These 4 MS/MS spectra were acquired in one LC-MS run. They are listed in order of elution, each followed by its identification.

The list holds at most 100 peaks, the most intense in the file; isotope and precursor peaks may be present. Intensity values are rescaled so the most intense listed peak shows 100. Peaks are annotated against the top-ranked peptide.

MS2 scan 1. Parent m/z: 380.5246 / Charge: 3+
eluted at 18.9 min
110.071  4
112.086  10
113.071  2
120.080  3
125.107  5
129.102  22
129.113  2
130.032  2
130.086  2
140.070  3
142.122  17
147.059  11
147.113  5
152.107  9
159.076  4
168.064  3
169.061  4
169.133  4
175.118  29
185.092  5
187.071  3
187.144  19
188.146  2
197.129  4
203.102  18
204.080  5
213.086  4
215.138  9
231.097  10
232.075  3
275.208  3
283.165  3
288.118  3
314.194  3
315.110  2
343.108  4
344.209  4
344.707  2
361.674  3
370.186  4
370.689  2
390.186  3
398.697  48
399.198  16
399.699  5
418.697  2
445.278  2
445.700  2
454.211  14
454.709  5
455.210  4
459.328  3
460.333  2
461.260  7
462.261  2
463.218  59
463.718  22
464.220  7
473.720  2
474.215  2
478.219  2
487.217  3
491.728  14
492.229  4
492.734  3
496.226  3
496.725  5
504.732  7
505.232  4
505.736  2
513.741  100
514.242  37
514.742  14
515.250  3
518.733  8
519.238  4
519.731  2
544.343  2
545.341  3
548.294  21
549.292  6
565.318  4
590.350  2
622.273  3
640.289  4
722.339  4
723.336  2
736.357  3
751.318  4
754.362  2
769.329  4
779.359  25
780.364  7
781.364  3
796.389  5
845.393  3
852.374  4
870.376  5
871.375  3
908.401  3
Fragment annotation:
* 112.086 = immonium R-NH3
* 120.080 = immonium F
* 129.113 = immonium R
* 159.076 = internal EG-CO
* 169.061 = internal EG-H2O
* 175.118 = y1
* 187.071 = internal EG
* 187.144 = a2
* 188.146 = a2 iso1
* 197.129 = b2-H2O
* 203.102 = internal TE-CO
* 204.080 = internal GC[+71.0371]-CO
* 213.086 = internal TE-H2O
* 215.138 = b2
* 231.097 = internal TE
* 232.075 = internal GC[+71.0371]
* 283.165 = y4 2+
* 288.118 = internal TEG
* 314.194 = y2-NH3
* 361.674 = y5-NH3 2+
* 370.186 = y5 2+
* 370.689 = y5 2+ iso1
* 390.186 = y6-NH3 2+
* 398.697 = y6 2+
* 399.198 = y6 2+ iso1
* 399.699 = y6 2+ iso2
* 454.211 = y7-H2O 2+
* 454.709 = y7-H2O 2+ iso1
* 455.210 = y7-H2O 2+ iso2
* 461.260 = y3-NH3
* 462.261 = y3-NH3 iso1
* 463.218 = y7 2+
* 463.718 = y7 2+ iso1
* 464.220 = y7 2+ iso2
* 504.732 = y8-H2O 2+
* 505.232 = y8-H2O 2+ iso1
* 505.736 = y8-H2O 2+ iso2
* 513.741 = y8 2+
* 514.242 = y8 2+ iso1
* 514.742 = y8 2+ iso2
* 548.294 = y4-NH3
* 549.292 = y4-NH3 iso1
* 565.318 = y4
* 722.339 = y5-NH3
* 779.359 = y6-NH3
* 780.364 = y6-NH3 iso1
* 781.364 = y6-NH3 iso2
* 796.389 = y6
* 908.401 = y7-NH3
Putative peptide: LTEGC[+71.0371]SFRR [90%]

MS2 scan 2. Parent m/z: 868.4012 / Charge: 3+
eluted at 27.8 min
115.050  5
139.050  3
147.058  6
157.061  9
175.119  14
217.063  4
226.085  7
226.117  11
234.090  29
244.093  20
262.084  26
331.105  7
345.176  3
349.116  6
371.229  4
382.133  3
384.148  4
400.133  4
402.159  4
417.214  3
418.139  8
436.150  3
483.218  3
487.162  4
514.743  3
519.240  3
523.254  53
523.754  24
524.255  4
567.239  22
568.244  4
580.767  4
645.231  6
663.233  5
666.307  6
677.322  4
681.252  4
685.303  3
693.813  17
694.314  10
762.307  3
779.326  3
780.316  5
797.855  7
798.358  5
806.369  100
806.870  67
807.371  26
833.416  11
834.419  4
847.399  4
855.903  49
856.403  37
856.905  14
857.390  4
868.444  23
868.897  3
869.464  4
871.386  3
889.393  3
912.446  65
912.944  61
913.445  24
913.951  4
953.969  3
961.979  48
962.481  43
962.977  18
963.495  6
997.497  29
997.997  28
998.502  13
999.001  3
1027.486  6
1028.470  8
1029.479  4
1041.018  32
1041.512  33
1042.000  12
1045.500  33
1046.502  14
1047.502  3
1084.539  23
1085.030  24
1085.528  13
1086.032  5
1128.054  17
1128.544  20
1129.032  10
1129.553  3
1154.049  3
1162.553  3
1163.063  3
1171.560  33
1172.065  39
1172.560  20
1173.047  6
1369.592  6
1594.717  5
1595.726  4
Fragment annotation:
* 175.119 = y1
* 226.117 = internal PQ
* 234.090 = a2
* 262.084 = b2
* 331.105 = b3-H2O
* 345.176 = internal SSAV
* 349.116 = b3
* 371.229 = internal SAVI
* 417.214 = y7 2+
* 418.139 = b4-H2O
* 436.150 = b4
* 514.743 = y9-NH3 2+
* 523.254 = y9 2+
* 523.754 = y9 2+ iso1
* 524.255 = y9 2+ iso2
* 567.239 = internal PQPED
* 568.244 = internal PQPED iso1
* 580.767 = y10 2+
* 663.233 = b7-H2O
* 677.322 = y6
* 681.252 = b7
* 685.303 = y12-NH3 2+
* 693.813 = y12 2+
* 694.314 = y12 2+ iso1
* 762.307 = b8-H2O
* 780.316 = b8
* 797.855 = y14-NH3 2+
* 798.358 = y14-NH3 2+ iso1
* 806.369 = y14 2+
* 806.870 = y14 2+ iso1
* 807.371 = y14 2+ iso2
* 833.416 = y7
* 834.419 = y7 iso1
* 847.399 = y15-NH3 2+
* 855.903 = y15 2+
* 856.403 = y15 2+ iso1
* 856.905 = y15 2+ iso2
* 912.446 = y16 2+
* 912.944 = y16 2+ iso1
* 913.445 = y16 2+ iso2
* 913.951 = y16 2+ iso3
* 961.979 = y17 2+
* 962.481 = y17 2+ iso1
* 962.977 = y17 2+ iso2
* 997.497 = y18 2+
* 997.997 = y18 2+ iso1
* 998.502 = y18 2+ iso2
* 999.001 = y18 2+ iso3
* 1027.486 = y9-H2O
* 1028.470 = y9-NH3
* 1029.479 = y9-NH3 iso1
* 1041.018 = y19 2+
* 1041.512 = y19 2+ iso1
* 1045.500 = y9
* 1046.502 = y9 iso1
* 1047.502 = y9 iso2
* 1084.539 = y20 2+
* 1128.054 = y21 2+
* 1162.553 = y22-H2O 2+
* 1163.063 = y22-H2O 2+ iso1
* 1171.560 = y22 2+
* 1172.065 = y22 2+ iso1
* 1172.560 = y22 2+ iso2
* 1369.592 = y12-NH3
* 1594.717 = y14-NH3
* 1595.726 = y14-NH3 iso1
Putative peptide: SC[+71.0371]SSSSAVIVPQPEDPDRANTSER [90%]

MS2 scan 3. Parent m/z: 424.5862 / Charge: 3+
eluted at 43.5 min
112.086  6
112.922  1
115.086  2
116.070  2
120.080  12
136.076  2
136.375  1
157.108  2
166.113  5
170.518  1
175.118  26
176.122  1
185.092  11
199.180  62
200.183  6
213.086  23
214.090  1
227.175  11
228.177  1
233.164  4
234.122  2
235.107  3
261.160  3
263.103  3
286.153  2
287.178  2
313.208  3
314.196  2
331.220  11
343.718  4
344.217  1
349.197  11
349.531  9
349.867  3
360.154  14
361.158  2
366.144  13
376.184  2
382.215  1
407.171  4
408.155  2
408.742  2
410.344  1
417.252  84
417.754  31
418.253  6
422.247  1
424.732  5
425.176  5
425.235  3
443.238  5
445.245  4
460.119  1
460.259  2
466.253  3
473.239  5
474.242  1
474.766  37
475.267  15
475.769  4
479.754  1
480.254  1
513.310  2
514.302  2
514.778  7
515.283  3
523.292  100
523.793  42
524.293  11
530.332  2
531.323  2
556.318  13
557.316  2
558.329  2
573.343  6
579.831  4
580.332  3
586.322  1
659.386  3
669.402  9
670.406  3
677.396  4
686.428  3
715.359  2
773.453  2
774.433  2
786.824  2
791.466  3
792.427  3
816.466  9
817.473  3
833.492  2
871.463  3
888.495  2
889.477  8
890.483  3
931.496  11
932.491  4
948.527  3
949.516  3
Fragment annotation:
* 112.086 = immonium R-NH3
* 120.080 = immonium F
* 157.108 = y1-H2O
* 166.113 = y2 2+
* 175.118 = y1
* 176.122 = y1 iso1
* 185.092 = internal PD-CO
* 199.180 = a2
* 200.183 = a2 iso1
* 213.086 = internal PD
* 214.090 = internal PD iso1
* 227.175 = b2
* 228.177 = b2 iso1
* 233.164 = internal FL-CO
* 235.107 = internal DF-CO
* 261.160 = internal FL
* 263.103 = internal DF
* 286.153 = internal ER
* 287.178 = y4 2+
* 313.208 = y2-H2O
* 314.196 = y2-NH3
* 331.220 = y2
* 343.718 = y5 2+
* 344.217 = y5 2+ iso1
* 349.197 = y8 3+
* 349.531 = y8 3+ iso1
* 349.867 = y8 3+ iso2
* 360.154 = internal PDF
* 361.158 = internal PDF iso1
* 376.184 = internal DFL
* 408.742 = y6-NH3 2+
* 417.252 = y6 2+
* 417.754 = y6 2+ iso1
* 418.253 = y6 2+ iso2
* 443.238 = y3-NH3
* 460.259 = y3
* 466.253 = y7-NH3 2+
* 473.239 = internal LPDF
* 474.242 = internal LPDF iso1
* 474.766 = y7 2+
* 475.267 = y7 2+ iso1
* 475.769 = y7 2+ iso2
* 514.778 = y8-NH3 2+
* 515.283 = y8-NH3 2+ iso1
* 523.292 = y8 2+
* 523.793 = y8 2+ iso1
* 524.293 = y8 2+ iso2
* 556.318 = y4-NH3
* 558.329 = a5
* 573.343 = y4
* 579.831 = y9 2+
* 580.332 = y9 2+ iso1
* 586.322 = b5
* 669.402 = y5-NH3
* 670.406 = y5-NH3 iso1
* 686.428 = y5
* 715.359 = internal PDFLLE
* 816.466 = y6-NH3
* 817.473 = y6-NH3 iso1
* 833.492 = y6
* 931.496 = y7-NH3
* 932.491 = y7-NH3 iso1
* 948.527 = y7
Putative peptide: LLPDFLLERR [99%]
Chemical formula: C59H98N16O15 | Theoretical neutral mass: 1270.7398 Da | Bonds covered: 9 of 9

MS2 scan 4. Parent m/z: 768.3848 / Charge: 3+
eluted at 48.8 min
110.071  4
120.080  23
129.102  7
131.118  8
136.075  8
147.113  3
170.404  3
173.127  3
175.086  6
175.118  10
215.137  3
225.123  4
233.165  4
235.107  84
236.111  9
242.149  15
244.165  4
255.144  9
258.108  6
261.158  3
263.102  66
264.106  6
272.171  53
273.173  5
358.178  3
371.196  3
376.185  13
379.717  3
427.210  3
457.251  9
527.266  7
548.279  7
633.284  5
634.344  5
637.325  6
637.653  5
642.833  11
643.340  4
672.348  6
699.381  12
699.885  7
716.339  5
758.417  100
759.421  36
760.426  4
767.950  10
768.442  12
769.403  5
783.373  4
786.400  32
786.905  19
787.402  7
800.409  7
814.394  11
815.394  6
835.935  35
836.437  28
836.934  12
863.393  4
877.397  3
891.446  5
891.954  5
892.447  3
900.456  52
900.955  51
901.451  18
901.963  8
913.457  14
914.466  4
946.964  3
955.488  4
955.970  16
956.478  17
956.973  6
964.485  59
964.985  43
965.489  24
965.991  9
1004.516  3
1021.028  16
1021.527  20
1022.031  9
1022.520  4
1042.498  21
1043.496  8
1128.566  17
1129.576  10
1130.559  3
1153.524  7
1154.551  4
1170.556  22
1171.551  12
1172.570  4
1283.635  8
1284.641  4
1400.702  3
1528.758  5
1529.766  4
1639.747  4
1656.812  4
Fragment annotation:
* 120.080 = immonium F
* 175.118 = y1
* 233.165 = internal FL-CO
* 235.107 = a2
* 236.111 = a2 iso1
* 242.149 = internal LQ
* 255.144 = y2-NH3
* 258.108 = internal QE
* 261.158 = internal FL
* 263.102 = b2
* 264.106 = b2 iso1
* 272.171 = y2
* 273.173 = y2 iso1
* 358.178 = b3-H2O
* 371.196 = y6-NH3 2+
* 376.185 = b3
* 379.717 = y6 2+
* 548.279 = y4
* 633.284 = b5
* 642.833 = y11 2+
* 643.340 = y11 2+ iso1
* 699.381 = y12 2+
* 699.885 = y12 2+ iso1
* 758.417 = y6
* 759.421 = y6 iso1
* 760.426 = y6 iso2
* 786.400 = y13 2+
* 786.905 = y13 2+ iso1
* 787.402 = y13 2+ iso2
* 835.935 = y14 2+
* 836.437 = y14 2+ iso1
* 836.934 = y14 2+ iso2
* 891.446 = y15-H2O 2+
* 891.954 = y15-H2O 2+ iso1
* 892.447 = y15-H2O 2+ iso2
* 900.456 = y15 2+
* 900.955 = y15 2+ iso1
* 901.451 = y15 2+ iso2
* 955.488 = y16-H2O 2+
* 955.970 = y16-NH3 2+
* 956.478 = y16-NH3 2+ iso1
* 956.973 = y16-NH3 2+ iso2
* 964.485 = y16 2+
* 964.985 = y16 2+ iso1
* 965.489 = y16 2+ iso2
* 965.991 = y16 2+ iso3
* 1021.028 = y17 2+
* 1021.527 = y17 2+ iso1
* 1022.031 = y17 2+ iso2
* 1128.566 = y10
* 1129.576 = y10 iso1
Putative peptide: DFLQEVC[+71.0371]LRPSADPIFEPR [90%]

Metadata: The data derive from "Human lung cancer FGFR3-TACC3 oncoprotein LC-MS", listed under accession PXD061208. The material is from Homo sapiens. The sample: strain: A549; material: cell lysate immunoprecipitate; genotype: FGFR3 overexpression; extract: anti-FLAG immunoprecipitation. Peptides were produced with trypsin as the protease. Acquisition details: instrument Orbitrap Exploris 480, fragmentation HCD.